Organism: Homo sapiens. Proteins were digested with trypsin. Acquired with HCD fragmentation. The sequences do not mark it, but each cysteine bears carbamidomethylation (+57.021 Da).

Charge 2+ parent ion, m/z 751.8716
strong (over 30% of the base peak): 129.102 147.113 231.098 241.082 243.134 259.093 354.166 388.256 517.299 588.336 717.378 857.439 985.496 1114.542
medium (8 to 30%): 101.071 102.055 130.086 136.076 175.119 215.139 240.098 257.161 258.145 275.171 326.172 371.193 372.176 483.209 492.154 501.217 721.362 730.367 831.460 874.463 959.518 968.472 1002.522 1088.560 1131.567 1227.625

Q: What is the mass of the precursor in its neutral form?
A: In daltons, 1501.729, from (m/z − 1.00728) × 2.

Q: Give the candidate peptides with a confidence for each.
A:
1. EELEQR(cit)EAELQK 0.99

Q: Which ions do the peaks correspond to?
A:
259.093	b2
717.378	y6
588.336	y5
147.113	y1
231.098	a2
243.134	internal EL
857.439	y7-NH3
354.166	b3-H2O
388.256	y3
241.082	b2-H2O
985.496	y8-NH3
517.299	y4
1114.542	y9-NH3
129.102	y1-H2O
258.145	y2-NH3
874.463	y7
1002.522	y8
275.171	y2
372.176	b3
102.055	a1
215.139	internal EL-CO
483.209	b4-H2O
130.086	y1-NH3
101.071	Q immonium
1131.567	y9
371.193	internal LEQ
1227.625	y10-NH3
257.161	y2-H2O
501.217	b4

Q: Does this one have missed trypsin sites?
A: No, none.

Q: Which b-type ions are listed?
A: b2, b3 and b4.